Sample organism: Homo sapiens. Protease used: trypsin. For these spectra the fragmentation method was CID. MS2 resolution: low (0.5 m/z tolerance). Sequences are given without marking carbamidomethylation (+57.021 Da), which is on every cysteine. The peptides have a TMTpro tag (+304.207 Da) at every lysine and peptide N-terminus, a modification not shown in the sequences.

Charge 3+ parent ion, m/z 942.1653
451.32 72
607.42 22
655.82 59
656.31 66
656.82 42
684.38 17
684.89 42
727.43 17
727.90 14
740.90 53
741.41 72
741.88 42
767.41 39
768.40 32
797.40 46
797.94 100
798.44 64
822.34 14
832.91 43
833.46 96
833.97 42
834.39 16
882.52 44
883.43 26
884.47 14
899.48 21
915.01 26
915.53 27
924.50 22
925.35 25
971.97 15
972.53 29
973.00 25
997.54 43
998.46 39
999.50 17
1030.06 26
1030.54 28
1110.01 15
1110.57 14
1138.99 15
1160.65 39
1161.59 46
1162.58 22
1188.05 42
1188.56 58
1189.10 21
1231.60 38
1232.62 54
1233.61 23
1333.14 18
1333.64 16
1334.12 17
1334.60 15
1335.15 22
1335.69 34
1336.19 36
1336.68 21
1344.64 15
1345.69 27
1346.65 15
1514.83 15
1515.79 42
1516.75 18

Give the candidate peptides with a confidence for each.
EKEAEDGIIAYDDCGVK - 99%

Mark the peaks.
451.32 [y1], 607.42 [y3], 767.41 [y4], 882.52 [y5], 997.54 [y6], 1160.65 [y7], 1231.60 [y8], 1344.64 [y9], 1514.83 [y11], 915.53 [y14++], 655.82 [b6++], 684.38 [b7++], 741.41 [b8++], 797.40 [b9++], 833.46 [b10++], 971.97 [b12++], 1110.01 [b14++], 1188.05 [b16++], 883.43 [y5 isotope]

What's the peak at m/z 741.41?
The signal at m/z 741.41 corresponds to b8++, namely the first 8 residues (EKEAEDGI), charge 2+.

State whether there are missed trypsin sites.
Total missed: 1 (after K2).

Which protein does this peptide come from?
Cold shock domain-containing protein E1 (CSDE1, O75534), residues 451 to 467.